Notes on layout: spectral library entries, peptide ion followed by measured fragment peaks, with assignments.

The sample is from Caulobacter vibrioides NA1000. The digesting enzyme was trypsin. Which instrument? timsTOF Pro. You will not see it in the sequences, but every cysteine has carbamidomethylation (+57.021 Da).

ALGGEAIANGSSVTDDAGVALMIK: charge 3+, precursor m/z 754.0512
235.120 ... 170
243.110 ... 133 <internal ANG>
249.152 ... 129
252.148 ... 160
260.193 ... 416
260.200 ... 224 <y2>
294.142 ... 129
300.150 ... 197
311.173 ... 230
312.094 ... 152
313.183 ... 131
339.240 ... 160
341.135 ... 142
347.128 ... 189
357.175 ... 144 <internal LGGE>
369.177 ... 189
378.229 ... 135
382.208 ... 236
383.650 ... 131
384.224 ... 197
391.228 ... 150
409.721 ... 135
419.195 ... 217
437.211 ... 170
471.260 ... 156
481.246 ... 150 <b6-H2O>
483.244 ... 131
488.280 ... 158
493.246 ... 189
500.725 ... 129
502.243 ... 160
504.319 ... 718 <y4>
514.285 ... 172
530.926 ... 133
544.240 ... 135
546.259 ... 150
557.289 ... 191
567.265 ... 156
575.357 ... 164 <y5>
577.272 ... 234
580.264 ... 135
585.354 ... 187
597.213 ... 156
609.813 ... 140
610.635 ... 156
610.971 ... 271
611.743 ... 144
612.336 ... 386 <b7>
614.811 ... 240
630.304 ... 158
633.264 ... 137
646.180 ... 131
656.375 ... 183
668.300 ... 195
674.433 ... 211 <y6>
676.316 ... 154
680.278 ... 137
680.301 ... 156
683.383 ... 166 <b8>
692.373 ... 152
709.896 ... 160
712.402 ... 199
714.858 ... 140
731.450 ... 585 <y7>
744.376 ... 340
747.364 ... 142
751.357 ... 154
756.365 ... 562
774.367 ... 156
790.379 ... 566
802.484 ... 398 <y8>
847.325 ... 137
847.350 ... 207
851.348 ... 150
854.431 ... 248 <b10>
857.450 ... 144
858.519 ... 320
869.533 ... 158
875.422 ... 154
875.905 ... 162
884.433 ... 183
916.444 ... 211
917.470 ... 222
917.511 ... 396 <y9>
925.446 ... 607
934.463 ... 306
991.480 ... 480
994.559 ... 156
1009.527 ... 244
1011.482 ... 131 <b12-NH3>
1027.027 ... 144
1030.999 ... 135
1032.511 ... 201
1032.544 ... 334 <y10>
1053.092 ... 160
1133.583 ... 371 <y11>
1172.601 ... 185
1176.588 ... 152
1731.819 ... 308
1981.955 ... 999
How sure: 99%

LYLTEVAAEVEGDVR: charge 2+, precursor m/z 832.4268
203.100 ... 77
249.159 ... 435 <a2>
272.125 ... 48 <internal AAE>
274.184 ... 86 <y2>
277.146 ... 59
277.156 ... 170 <b2>
278.164 ... 70
326.175 ... 92
331.208 ... 57
344.180 ... 114 <internal LTE>
360.189 ... 43
361.161 ... 42
361.181 ... 95
379.209 ... 62
383.226 ... 45
391.237 ... 106
394.209 ... 55
404.220 ... 47
421.245 ... 50
425.229 ... 43
443.248 ... 125 <internal LTEV>
444.244 ... 82
446.238 ... 276 <y4>
447.178 ... 42
452.289 ... 73
461.318 ... 94
473.279 ... 102 <b4-H2O>
486.728 ... 45
489.240 ... 146
491.287 ... 246 <b4>
496.277 ... 56
501.232 ... 48
507.244 ... 195 <internal YLTE>
514.278 ... 43
533.239 ... 82
537.318 ... 132
545.197 ... 47
556.329 ... 61
560.354 ... 43
564.259 ... 47
565.207 ... 42
575.282 ... 431 <y5>
578.301 ... 53
583.240 ... 55
584.308 ... 136
593.796 ... 44
602.316 ... 324 <b5-H2O>
606.315 ... 142
615.214 ... 42
615.846 ... 71
618.358 ... 53
620.330 ... 360 <b5>
626.277 ... 48
629.332 ... 45
629.384 ... 42
659.346 ... 55
674.352 ... 408 <y6>
675.394 ... 73
677.348 ... 160
686.863 ... 53
691.366 ... 106
691.400 ... 286 <a6>
694.360 ... 81 <y13^2>
701.385 ... 134 <b6-H2O>
702.318 ... 47
719.397 ... 399 <b6>
732.379 ... 42
745.420 ... 43
749.390 ... 65
772.417 ... 87
772.429 ... 77 <b7-H2O>
781.376 ... 48
790.430 ... 226 <b7>
803.375 ... 52
803.400 ... 474 <y7>
815.390 ... 88
823.891 ... 57
823.929 ... 125 <precursor-NH3^2>
825.400 ... 77
828.447 ... 49
834.786 ... 47
835.115 ... 47
861.468 ... 51 <b8>
874.425 ... 829 <y8>
923.424 ... 43
945.466 ... 999 <y9>
947.493 ... 49
990.517 ... 154 <b9>
1018.468 ... 43
1044.536 ... 204 <y10>
1045.536 ... 292
1116.906 ... 43
1173.553 ... 81
1173.584 ... 133 <y11>
1224.630 ... 48
1274.621 ... 178 <y12>
1274.649 ... 83
1275.619 ... 253 <y12 M+1>
1663.833 ... 275
1665.809 ... 249
How sure: 99%

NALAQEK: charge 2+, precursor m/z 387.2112
200.101 ... 41
207.142 ... 37
211.126 ... 21
212.092 ... 25
214.049 ... 20
216.044 ... 25
223.098 ... 48
223.105 ... 31
237.123 ... 53
240.097 ... 46
240.136 ... 27
241.065 ... 34
247.114 ... 18
249.115 ... 19
250.155 ... 77
251.143 ... 32
255.147 ... 22
258.143 ... 122 <y2-H2O>
265.115 ... 25
266.122 ... 22
266.151 ... 29
276.151 ... 41
276.159 ... 81 <y2>
277.148 ... 20
282.151 ... 29
283.146 ... 26
284.122 ... 43
285.087 ... 47
290.147 ... 18
294.150 ... 22
295.085 ... 24
311.166 ... 28
313.183 ... 20
323.168 ... 44
324.162 ... 27
328.199 ... 51
329.148 ... 21 <internal AQE>
329.181 ... 24
346.176 ... 24
350.188 ... 24
356.350 ... 50
366.213 ... 62
368.195 ... 46
369.180 ... 38
370.162 ... 51
370.188 ... 37
385.178 ... 20
389.173 ... 31
391.171 ... 20
400.263 ... 28
404.209 ... 59
411.114 ... 29
415.237 ... 22
416.193 ... 18
422.204 ... 110
423.190 ... 19
425.249 ... 150
428.150 ... 26
428.258 ... 21
436.226 ... 24
437.215 ... 19
438.126 ... 22
441.111 ... 20
442.226 ... 27
442.239 ... 18
442.281 ... 165
444.280 ... 24
449.190 ... 22
451.206 ... 19
475.252 ... 999 <y4>
483.286 ... 22
485.234 ... 96
490.256 ... 24
499.296 ... 77
523.255 ... 23
527.298 ... 28
528.259 ... 19
543.298 ... 30
543.325 ... 150
548.237 ... 21
553.287 ... 23
562.252 ... 20
563.285 ... 28
566.296 ... 23
570.305 ... 23
582.328 ... 37
583.330 ... 52
587.314 ... 45
588.336 ... 352 <y5>
598.312 ... 25
598.332 ... 34
600.354 ... 28
608.352 ... 28
640.308 ... 21
642.334 ... 19
644.373 ... 548
654.352 ... 40
659.374 ... 84 <y6>
669.356 ... 105
719.434 ... 67
How sure: 95%